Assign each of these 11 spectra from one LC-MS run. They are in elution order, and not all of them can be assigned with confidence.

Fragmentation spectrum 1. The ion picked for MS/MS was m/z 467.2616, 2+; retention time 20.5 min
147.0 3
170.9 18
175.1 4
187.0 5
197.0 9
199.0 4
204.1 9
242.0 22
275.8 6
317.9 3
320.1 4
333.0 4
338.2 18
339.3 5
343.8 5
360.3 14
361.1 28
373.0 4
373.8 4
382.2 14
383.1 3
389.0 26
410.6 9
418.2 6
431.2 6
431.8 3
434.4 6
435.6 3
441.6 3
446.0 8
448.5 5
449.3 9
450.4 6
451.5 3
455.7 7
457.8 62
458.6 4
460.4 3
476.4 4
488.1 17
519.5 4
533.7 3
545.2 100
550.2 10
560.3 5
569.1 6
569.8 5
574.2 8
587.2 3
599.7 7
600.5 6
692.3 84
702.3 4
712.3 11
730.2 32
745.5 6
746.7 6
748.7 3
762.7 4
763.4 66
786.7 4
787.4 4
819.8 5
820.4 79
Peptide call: IGAFGGAGVGK (0.99)
Formula: C42H68N12O12
Error: +0.7 ppm
Share of listed intensity explained: 74%
Cleavages seen: 9 of 10
Residues the ladder does not order: G8-V9
Peak annotations:
147.0,y1
170.9,b2
187.0,y2-17
204.1,y2
242.0,b3
360.3,y4
361.1,a4
382.2,y9^2+
389.0,b4
410.6,y10^2+
431.2,y5
446.0,b5
457.8,precursor-18^2+
488.1,y6
545.2,y7
574.2,b7
692.3,y8
712.3,b9-18
730.2,b9
763.4,y9
787.4,b10
820.4,y10

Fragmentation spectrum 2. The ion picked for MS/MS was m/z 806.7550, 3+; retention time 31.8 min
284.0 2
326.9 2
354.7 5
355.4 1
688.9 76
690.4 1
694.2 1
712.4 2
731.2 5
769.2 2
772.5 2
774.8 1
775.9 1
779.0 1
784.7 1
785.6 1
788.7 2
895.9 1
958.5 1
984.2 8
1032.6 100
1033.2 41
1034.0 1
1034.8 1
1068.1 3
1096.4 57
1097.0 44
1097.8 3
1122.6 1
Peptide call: LIGAPPGYVGYEEGGQLSEAVRR (0.90)
Formula: C107H168N30O34
Error: +3.8 ppm
Share of listed intensity explained: 66%
Cleavages seen: 5 of 22
Residues the ladder does not order: P6-Y8, V9-R23
Peak annotations:
688.9,y19^3+
769.2,b8
984.2,y18^2+
1032.6,y19^2+
1068.1,y20^2+
1096.4,y21^2+

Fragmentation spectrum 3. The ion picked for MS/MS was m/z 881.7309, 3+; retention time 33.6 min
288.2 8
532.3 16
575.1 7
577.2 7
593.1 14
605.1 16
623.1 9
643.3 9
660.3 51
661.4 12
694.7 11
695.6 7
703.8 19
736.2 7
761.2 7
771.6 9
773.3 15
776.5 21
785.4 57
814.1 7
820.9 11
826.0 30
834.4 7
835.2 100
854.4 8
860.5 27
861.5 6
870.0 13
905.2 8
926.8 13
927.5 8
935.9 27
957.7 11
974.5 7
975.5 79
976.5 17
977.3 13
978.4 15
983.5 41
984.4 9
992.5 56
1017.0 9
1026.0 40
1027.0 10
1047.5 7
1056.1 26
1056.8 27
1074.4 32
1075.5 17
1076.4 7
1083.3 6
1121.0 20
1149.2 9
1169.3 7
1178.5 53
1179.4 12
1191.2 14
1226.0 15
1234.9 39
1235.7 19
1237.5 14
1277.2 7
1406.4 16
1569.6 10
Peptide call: FDDTNPSKEDQEYVDSIQEDIR (0.99)
Formula: C111H167N29O46
Error: +3.4 ppm
Share of listed intensity explained: 81%
Cleavages seen: 16 of 21
Residues the ladder does not order: F1-D2, D3-T4, P6-S7, E9-D10, Q11-E12
Peak annotations:
288.2,y2
532.3,y4
593.1,b5
623.1,y15^3+
643.3,y5-17
660.3,y5
661.4,y5 isotope
694.7,b12-18^2+
703.8,b12^2+
773.3,y6
776.5,b13-18^2+
785.4,b13^2+
826.0,b14-18^2+
835.2,b14^2+
860.5,y7
861.5,y7 isotope
870.0,y14^2+
905.2,b8
926.8,b16-18^2+
935.9,b16^2+
975.5,y8
976.5,y8 isotope
983.5,b17-18^2+
992.5,b17^2+
1017.0,y17-18^2+
1026.0,y17^2+
1047.5,b18-18^2+
1056.8,b18^2+
1074.4,y9
1075.5,y9 isotope
1083.3,y18^2+
1121.0,b19^2+
1149.2,b10
1169.3,b20-18^2+
1178.5,b20^2+
1191.2,y20^2+
1226.0,b21-18^2+
1234.9,b21^2+
1237.5,y10
1406.4,b12
1569.6,b13

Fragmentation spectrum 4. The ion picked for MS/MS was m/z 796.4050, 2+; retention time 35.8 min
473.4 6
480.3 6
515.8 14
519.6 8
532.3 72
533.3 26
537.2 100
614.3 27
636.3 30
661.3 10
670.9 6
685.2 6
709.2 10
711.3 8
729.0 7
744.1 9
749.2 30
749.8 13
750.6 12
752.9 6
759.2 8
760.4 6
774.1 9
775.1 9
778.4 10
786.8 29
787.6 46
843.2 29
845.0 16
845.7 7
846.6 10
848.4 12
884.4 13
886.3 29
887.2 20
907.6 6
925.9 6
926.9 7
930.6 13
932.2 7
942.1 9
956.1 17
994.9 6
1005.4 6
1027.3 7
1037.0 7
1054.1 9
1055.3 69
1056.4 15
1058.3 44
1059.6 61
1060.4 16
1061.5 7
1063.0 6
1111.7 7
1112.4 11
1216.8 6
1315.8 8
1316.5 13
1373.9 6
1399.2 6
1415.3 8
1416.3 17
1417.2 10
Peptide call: TGDIDELVLVGGM[Oxidation]TR (0.90)
Formula: C66H114N18O25S
Error: +2.0 ppm
Share of listed intensity explained: 36%
Cleavages seen: 6 of 14
Residues the ladder does not order: T1-L7, G12-M13, T14-R15
Peak annotations:
537.2,y5
636.3,y6
744.1,b7
749.2,y7
787.6,precursor-18^2+
843.2,b8
848.4,y8
956.1,b9
1027.3,a10
1055.3,b10
1056.4,b10 isotope
1112.4,b11
1316.5,b13

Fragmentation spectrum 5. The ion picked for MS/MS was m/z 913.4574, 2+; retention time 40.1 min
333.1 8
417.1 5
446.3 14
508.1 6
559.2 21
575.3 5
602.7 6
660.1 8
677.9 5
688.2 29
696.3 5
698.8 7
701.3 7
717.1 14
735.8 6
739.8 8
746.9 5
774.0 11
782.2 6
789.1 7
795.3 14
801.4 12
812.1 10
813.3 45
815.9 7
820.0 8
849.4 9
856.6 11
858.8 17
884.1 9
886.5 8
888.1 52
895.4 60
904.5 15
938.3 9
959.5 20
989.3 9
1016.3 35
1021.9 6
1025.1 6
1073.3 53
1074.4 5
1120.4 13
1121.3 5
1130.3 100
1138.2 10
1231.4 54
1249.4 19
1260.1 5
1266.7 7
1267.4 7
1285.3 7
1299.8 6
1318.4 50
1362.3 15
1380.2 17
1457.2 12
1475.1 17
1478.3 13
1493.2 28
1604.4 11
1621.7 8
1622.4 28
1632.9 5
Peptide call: LSFC[Carbamidomethyl]STGGGASLELLEGK (0.99)
Formula: C78H128N20O28S
Error: +4.1 ppm
Share of listed intensity explained: 67%
Cleavages seen: 16 of 17
Residues the ladder does not order: G17-K18
Peak annotations:
333.1,y3
446.3,y4
508.1,b4
559.2,y5
660.1,y14^2+
677.9,b6-18
688.2,y6
739.8,y15^2+
782.2,a8
801.4,y7
813.3,y16^2+
856.6,y17^2+
888.1,y8
904.5,precursor-18^2+
938.3,b10
959.5,y9
1016.3,y10
1025.1,b11
1073.3,y11
1074.4,y11 isotope
1120.4,b12-18
1121.3,b12-18 isotope
1130.3,y12
1138.2,b12
1231.4,y13
1249.4,b13-18
1267.4,b13
1318.4,y14
1362.3,b14-18
1380.2,b14
1478.3,y15
1622.4,b16

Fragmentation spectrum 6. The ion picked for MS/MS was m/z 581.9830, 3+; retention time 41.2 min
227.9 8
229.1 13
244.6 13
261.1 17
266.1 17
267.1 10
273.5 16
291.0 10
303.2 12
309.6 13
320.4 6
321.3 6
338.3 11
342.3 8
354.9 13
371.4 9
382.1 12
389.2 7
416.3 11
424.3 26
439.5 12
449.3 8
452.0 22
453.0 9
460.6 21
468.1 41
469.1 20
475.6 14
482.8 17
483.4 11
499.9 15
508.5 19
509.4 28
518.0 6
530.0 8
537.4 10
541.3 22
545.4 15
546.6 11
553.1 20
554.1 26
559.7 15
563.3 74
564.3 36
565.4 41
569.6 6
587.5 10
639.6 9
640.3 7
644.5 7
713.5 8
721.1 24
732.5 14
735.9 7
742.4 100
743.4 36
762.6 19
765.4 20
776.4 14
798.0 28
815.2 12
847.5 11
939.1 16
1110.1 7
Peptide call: FLPDKAIDILDEAGAR (0.60)
Peak annotations:
229.1,y2-17
261.1,b2
303.2,y3
563.3,y11-18^2+ or b10^2+
644.5,a6
742.4,y14^2+
776.4,b15-18^2+

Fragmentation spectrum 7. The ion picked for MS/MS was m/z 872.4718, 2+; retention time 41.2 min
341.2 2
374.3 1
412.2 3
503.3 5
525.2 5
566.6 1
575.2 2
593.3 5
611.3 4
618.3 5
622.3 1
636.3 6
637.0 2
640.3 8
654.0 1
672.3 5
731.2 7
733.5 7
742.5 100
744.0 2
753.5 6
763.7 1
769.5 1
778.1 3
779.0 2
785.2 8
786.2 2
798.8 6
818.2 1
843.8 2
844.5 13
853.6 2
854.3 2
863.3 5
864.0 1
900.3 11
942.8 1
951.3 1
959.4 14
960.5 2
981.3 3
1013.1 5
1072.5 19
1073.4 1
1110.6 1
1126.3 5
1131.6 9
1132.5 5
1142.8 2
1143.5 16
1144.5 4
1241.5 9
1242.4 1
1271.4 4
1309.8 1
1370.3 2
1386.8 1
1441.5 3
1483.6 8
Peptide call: FLPDKAIDILDEAGAR (0.99)
Formula: C78H126N20O25
Error: +5.0 ppm
Share of listed intensity explained: 68%
Cleavages seen: 11 of 15
Residues the ladder does not order: P3-D4, E12-A13, G14-R16
Peak annotations:
503.3,y5
618.3,y6
636.3,y12^2+
672.3,b6
731.2,y7
742.5,y14^2+
798.8,y15^2+
844.5,y8
863.3,precursor-18^2+
900.3,b8
959.4,y9
960.5,y9 isotope
1072.5,y10
1073.4,y10 isotope
1143.5,y11
1144.5,y11 isotope
1241.5,b11
1242.4,b11 isotope
1271.4,y12
1441.5,b13
1483.6,y14

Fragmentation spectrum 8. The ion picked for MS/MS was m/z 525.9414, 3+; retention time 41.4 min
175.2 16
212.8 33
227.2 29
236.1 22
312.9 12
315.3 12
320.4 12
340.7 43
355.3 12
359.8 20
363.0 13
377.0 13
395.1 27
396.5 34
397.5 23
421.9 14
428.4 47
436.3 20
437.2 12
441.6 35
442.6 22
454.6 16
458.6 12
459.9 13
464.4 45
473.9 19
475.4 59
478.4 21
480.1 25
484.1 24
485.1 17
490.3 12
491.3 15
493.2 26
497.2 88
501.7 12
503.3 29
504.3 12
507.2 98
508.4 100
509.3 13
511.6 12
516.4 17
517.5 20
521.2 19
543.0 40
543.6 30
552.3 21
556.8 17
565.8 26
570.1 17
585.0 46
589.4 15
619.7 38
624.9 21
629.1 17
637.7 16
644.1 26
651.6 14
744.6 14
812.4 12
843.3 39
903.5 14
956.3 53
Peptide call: TGDIDELVLVGGMTR (0.90)
Formula: C66H114N18O24S
Error: +3.1 ppm
Share of listed intensity explained: 16%
Cleavages seen: 7 of 14
Residues the ladder does not order: T1-D3, I4-V8, M13-T14
Peak annotations:
175.2,y1
464.4,y4 or y9-18^2+
484.1,b5-18
521.2,y5
556.8,b11^2+
585.0,b12^2+
651.6,y12^2+
843.3,b8
956.3,b9

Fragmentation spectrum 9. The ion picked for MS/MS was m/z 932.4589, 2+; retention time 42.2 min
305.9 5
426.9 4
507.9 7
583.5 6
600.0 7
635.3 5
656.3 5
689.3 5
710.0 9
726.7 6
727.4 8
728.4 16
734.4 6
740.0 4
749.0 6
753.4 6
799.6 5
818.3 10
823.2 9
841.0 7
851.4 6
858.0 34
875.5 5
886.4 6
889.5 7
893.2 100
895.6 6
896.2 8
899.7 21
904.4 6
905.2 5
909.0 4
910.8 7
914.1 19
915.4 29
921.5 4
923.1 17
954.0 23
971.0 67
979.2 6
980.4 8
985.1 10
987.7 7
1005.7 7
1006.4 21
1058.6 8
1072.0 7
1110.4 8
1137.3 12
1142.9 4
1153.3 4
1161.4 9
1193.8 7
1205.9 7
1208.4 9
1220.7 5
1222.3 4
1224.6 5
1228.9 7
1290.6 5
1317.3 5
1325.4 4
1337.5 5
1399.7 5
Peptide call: DLALNEAMIPLGSC[Carbamidomethyl]TMK (0.99)
Formula: C78H134N20O26S3
Error: +4.9 ppm
Share of listed intensity explained: 44%
Cleavages seen: 7 of 16
Residues the ladder does not order: D1-L2, A3-N5, P10-S13, C14-K17
Peak annotations:
656.3,b6
710.0,b7-17
727.4,b7
818.3,y15^2+
858.0,b8
893.2,y8
923.1,precursor-18^2+
971.0,b9
1006.4,y9
1137.3,y10
1208.4,y11
1325.4,b13
1337.5,y12

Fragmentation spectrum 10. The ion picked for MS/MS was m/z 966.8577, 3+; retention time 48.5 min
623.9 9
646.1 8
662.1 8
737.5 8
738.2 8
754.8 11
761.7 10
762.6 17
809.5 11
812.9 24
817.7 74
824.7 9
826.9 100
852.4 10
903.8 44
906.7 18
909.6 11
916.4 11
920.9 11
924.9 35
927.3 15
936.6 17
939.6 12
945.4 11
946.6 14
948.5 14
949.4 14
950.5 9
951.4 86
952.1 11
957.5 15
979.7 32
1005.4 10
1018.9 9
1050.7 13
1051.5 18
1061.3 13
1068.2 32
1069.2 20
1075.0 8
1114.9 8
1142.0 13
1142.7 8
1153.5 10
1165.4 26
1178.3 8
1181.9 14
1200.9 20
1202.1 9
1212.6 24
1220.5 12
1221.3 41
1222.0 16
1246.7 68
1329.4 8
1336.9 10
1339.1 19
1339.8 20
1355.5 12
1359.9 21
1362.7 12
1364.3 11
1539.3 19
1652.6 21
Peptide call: FGTPGNESLEHVEAALPVAPEALAPIIR (0.90)
Formula: C131H208N34O40
Error: +7.8 ppm
Share of listed intensity explained: 35%
Cleavages seen: 7 of 27
Residues the ladder does not order: F1-G5, N6-A15, P17-V18, P20-L23, A24-I27
Peak annotations:
623.9,y12^2+
826.9,b16^2+
924.9,b18^2+
951.4,b19-18^2+
979.7,y9
1050.7,y10
1165.4,b23^2+
1220.5,y23^2+
1246.7,y12
1359.9,y13
1362.7,b27^2+
1652.6,b16

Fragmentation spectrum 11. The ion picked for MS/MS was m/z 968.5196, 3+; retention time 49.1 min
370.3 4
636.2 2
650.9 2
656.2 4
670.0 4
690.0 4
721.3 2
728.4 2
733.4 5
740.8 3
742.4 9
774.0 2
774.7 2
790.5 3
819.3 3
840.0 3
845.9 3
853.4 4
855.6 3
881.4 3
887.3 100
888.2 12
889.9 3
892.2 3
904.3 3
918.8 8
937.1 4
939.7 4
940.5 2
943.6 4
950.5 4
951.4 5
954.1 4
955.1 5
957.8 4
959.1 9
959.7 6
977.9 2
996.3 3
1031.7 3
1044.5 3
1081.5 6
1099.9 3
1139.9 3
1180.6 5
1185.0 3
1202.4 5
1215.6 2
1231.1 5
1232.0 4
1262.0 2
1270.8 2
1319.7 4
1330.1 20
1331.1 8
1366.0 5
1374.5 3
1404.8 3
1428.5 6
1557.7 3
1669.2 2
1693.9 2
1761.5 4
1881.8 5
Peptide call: MIPTGELTEPFVIRPTSETVIGAAFAR (0.90)
Formula: C131H211N33O39S
Error: +3.7 ppm
Share of listed intensity explained: 44%
Cleavages seen: 6 of 26
Residues the ladder does not order: M1-I2, P3-T4, G5-L7, T8-R14, P15-T16, S17-G22, A23-R27
Peak annotations:
742.4,b7
887.3,y25^3+
892.2,b16^2+
918.8,y26-18^3+
1081.5,y20^2+
1185.0,b22^2+
1231.1,y23^2+
1319.7,y13
1330.1,y25^2+ or b25^2+

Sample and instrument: Origin (species): Akkermansia muciniphila ATCC BAA-835. Experimental condition: strain: Muc T (ATCC BAA-835); material: cells; genotype: wild type; medium: basal medium with 0.5% purified mucin; time: 15 h. The digestion used trypsin. Peptides were fragmented with CID and the spectra were recorded on LTQ Orbitrap. Fragment masses are of low resolution, good to about 0.5 m/z.